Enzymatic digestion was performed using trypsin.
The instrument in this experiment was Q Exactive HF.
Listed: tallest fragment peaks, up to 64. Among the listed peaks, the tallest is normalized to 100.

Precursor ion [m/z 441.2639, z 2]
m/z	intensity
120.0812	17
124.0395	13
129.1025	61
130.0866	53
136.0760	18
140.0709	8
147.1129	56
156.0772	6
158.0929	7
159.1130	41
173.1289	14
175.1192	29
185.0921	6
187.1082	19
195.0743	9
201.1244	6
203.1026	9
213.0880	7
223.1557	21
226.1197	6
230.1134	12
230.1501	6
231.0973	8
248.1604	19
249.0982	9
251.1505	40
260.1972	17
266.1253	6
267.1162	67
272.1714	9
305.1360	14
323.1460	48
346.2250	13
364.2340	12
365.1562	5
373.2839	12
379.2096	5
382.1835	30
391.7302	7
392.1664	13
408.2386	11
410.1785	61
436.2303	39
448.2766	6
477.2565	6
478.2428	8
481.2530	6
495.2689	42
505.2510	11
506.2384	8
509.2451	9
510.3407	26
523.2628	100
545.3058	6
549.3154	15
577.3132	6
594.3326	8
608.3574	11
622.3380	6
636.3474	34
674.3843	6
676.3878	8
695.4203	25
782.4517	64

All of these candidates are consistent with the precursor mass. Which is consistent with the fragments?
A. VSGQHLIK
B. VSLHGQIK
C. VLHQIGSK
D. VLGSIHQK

Chosen: A (VSGQHLIK). Count of matched b and y ions: 10 for A, 7 for B, 3 for C and 3 for D.

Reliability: 99%
Peaks accounted for:
* 129.1025 = y_1-H2O
* 130.0866 = y_1-NH3
* 147.1129 = y_1
* 159.1130 = a_2
* 187.1082 = b_2
* 226.1197 = b_3-H2O
* 260.1972 = y_2
* 323.1460 = internal GQH
* 364.2340 = internal HLI
* 373.2839 = y_3
* 379.2096 = internal QHL
* 391.7302 = y_7^2
* 410.1785 = internal SGQH
* 436.2303 = internal GQHL
* 481.2530 = a_5
* 509.2451 = b_5
* 510.3407 = y_4
* 594.3326 = a_6
* 622.3380 = b_6
* 695.4203 = y_6
* 782.4517 = y_7